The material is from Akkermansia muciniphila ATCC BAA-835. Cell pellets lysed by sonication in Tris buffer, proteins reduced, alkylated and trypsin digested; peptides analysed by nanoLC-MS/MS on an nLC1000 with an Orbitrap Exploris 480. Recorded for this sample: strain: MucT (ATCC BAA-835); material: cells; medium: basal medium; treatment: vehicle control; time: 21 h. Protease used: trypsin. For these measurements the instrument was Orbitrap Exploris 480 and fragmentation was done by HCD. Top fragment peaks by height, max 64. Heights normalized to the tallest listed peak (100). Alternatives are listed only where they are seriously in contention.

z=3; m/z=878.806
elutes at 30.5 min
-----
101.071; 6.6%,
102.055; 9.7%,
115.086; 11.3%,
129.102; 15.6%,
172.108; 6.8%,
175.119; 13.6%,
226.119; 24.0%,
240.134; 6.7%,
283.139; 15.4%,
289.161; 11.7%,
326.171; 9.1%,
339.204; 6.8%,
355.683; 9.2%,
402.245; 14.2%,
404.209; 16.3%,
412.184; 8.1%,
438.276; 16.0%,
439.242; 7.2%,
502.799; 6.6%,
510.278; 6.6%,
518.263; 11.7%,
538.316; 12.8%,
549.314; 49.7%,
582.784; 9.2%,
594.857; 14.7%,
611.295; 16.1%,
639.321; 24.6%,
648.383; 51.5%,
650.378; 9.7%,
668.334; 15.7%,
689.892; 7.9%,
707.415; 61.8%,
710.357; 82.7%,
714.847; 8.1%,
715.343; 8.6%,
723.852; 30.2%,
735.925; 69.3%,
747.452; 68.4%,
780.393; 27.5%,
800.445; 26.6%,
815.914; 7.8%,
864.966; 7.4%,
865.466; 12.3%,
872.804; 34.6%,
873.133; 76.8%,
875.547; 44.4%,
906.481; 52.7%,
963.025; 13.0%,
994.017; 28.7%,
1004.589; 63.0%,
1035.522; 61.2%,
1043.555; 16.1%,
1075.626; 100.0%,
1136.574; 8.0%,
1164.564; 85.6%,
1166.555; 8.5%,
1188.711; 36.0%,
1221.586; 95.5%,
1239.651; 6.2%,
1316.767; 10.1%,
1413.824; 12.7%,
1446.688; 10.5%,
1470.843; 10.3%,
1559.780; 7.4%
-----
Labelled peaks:
y1: 175.12
y2: 289.16
y3: 402.25
y4: 549.31
y5: 648.38
y6: 747.45
y7: 875.55
y7 2+: 438.28
y8: 1004.59
y8 2+: 502.80
y9: 1075.63
y9 2+: 538.32
y10: 1188.71
y10 2+: 594.86
y11: 1316.77
y12: 1413.82
y12 2+: 707.42
y13: 1470.84
y13 2+: 735.93
y14 2+: 800.45
y15 2+: 864.97
y17 2+: 963.03
y23 2+: 1239.65
b4: 439.24
b5: 510.28
b6: 639.32
b7: 710.36
b7 2+: 355.68
b8 2+: 404.21
b9: 906.48
b10: 1035.52
b10 2+: 518.26
b11: 1164.56
b11 2+: 582.78
b12: 1221.59
b12 2+: 611.30
b14: 1446.69
b14 2+: 723.85
b15: 1559.78
b15 2+: 780.39
b16 2+: 815.91
b19 2+: 994.02
b20 2+: 1043.56
y11-NH3 2+: 650.38
b14-H2O 2+: 714.85
b14-NH3 2+: 715.34
a11: 1136.57
parent-H2O 3+: 872.80
parent-NH3 3+: 873.13
internal PQ: 226.12
internal GPQ: 283.14
internal PVE: 326.17
internal PQL: 339.20
internal EGPQ: 412.18
immonium Q: 101.07
immonium E: 102.06
y15 2+ 13C: 865.47
Candidates, best first:
1. RGPQAEAPVEEGPQLAEKVVFINR 0.99
Explained intensity: 96%
Bonds covered: 21 of 23
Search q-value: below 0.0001
Protein match: Small ribosomal subunit protein uS5 (rpsE, A0A2N8I790)
Taxon: Akkermansia muciniphila
Order not fixed by the main ion series: G2-Q4